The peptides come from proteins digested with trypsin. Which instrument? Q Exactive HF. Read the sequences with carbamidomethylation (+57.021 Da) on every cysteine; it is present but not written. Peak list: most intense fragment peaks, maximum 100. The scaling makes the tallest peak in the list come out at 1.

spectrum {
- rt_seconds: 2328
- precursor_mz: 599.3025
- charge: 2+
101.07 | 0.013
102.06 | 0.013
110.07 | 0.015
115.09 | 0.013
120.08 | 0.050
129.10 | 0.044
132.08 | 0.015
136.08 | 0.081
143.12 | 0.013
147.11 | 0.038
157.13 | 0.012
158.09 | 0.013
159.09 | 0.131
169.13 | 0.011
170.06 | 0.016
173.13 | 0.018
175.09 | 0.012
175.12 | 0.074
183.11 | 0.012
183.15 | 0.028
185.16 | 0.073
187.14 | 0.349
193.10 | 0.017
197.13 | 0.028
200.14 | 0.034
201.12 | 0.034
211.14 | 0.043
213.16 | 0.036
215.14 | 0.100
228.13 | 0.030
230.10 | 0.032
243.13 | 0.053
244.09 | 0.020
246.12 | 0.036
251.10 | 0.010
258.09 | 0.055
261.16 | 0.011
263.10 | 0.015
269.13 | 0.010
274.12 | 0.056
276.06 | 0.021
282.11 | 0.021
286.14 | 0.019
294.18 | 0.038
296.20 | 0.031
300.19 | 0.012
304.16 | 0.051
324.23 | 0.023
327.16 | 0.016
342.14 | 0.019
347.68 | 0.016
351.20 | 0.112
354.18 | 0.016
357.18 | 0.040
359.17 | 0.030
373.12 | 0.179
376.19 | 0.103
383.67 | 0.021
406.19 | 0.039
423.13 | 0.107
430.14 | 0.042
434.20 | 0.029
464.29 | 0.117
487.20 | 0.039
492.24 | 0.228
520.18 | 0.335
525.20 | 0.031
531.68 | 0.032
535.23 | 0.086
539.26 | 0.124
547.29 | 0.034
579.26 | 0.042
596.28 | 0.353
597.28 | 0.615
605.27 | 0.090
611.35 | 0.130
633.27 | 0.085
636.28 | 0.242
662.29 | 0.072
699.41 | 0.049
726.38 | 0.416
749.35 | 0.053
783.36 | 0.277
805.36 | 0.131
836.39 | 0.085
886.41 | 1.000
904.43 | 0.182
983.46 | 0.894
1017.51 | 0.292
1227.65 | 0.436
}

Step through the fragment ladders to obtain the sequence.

In neutral form, the 2+ precursor at m/z 599.3025 has a mass of 1196.590 Da.

The y-ion series, read from the C-terminus, with a start of 19.018 (water plus a proton):
y1 147.11: +128.09 = K
y2 294.18: +147.07 = F
y3 351.20: +57.02 = G
y4 464.29: +113.09 = L/I
y5 611.35: +147.06 = F
y6 726.38: +115.03 = D
y7 886.41: +160.03 = C(+57.02)
y8 983.46: +97.05 = P
The gap from the last y ion to the whole peptide (MH+) is 214.14, which corresponds to a gap consistent with L/I + T

b ladder as read from the N-terminus, with a proton (1.007) as the base:
b2 215.14: +214.13 = a gap consistent with L/I + T
b ion 904.43: +689.29 = residues left unassigned
Delta mass, final b ion to full peptide (MH+ minus water): 275.16 = a gap consistent with F + K

Sequence with mass gaps: <214.13>PCDFLGFK. Each L may be isoleucine.

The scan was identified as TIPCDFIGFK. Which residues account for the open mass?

TI accounts for the 214.13 gap (calc. 214.132).
Total: 1196.590 Da calculated, 1196.590 Da from the precursor.

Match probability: 99%
Ions assigned: 120.08 [immonium F]; 129.10 [y1-H2O]; 147.11 [y1]; 183.15 [IP-CO internal]; 187.14 [a2]; 197.13 [b2-H2O]; 211.14 [IP internal]; 215.14 [b2]; 230.10 [PC-CO internal]; 258.09 [PC internal]; 261.16 [FI internal]; 263.10 [DF internal]; 276.06 [CD internal]; 294.18 [y2]; 351.20 [y3]; 373.12 [PCD internal]; 423.13 [CDF internal]; 464.29 [y4]; 492.24 [y8^2]; 520.18 [PCDF internal]; 611.35 [y5]; 633.27 [PCDFI internal]; 726.38 [y6]; 886.41 [y7]; 904.43 [b8]; 983.46 [y8]